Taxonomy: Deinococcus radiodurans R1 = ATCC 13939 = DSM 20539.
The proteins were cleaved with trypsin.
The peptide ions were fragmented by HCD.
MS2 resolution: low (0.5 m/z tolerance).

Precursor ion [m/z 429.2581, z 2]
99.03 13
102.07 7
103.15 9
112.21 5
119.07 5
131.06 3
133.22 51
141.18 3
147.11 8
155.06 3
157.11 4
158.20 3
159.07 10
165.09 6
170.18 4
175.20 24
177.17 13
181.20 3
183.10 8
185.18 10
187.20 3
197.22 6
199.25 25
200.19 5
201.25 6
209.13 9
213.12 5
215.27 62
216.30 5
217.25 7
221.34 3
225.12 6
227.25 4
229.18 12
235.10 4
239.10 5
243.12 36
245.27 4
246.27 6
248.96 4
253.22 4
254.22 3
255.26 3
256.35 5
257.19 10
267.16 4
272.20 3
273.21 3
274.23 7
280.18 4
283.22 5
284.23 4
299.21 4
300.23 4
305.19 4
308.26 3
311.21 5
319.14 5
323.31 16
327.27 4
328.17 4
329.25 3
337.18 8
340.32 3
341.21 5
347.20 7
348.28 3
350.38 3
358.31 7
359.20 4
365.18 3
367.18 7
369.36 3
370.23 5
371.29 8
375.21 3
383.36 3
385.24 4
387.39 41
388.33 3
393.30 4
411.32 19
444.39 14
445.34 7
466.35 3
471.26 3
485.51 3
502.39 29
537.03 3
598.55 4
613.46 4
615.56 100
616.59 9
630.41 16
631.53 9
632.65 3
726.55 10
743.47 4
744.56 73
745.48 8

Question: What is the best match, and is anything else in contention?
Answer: IELDLVR
Match confidence: firm

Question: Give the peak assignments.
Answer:
615.56,y5
744.56,y6
215.27,a2
387.39,y3
243.12,b2
502.39,y4
175.20,y1
726.55,y6-18
257.19,y2-17
616.59,y5 iso1
745.48,y6 iso1
274.23,y2
471.26,b4
369.36,y3-18
388.33,y3 iso1

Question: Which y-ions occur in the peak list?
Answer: y1, y2, y3, y4, y5 and y6.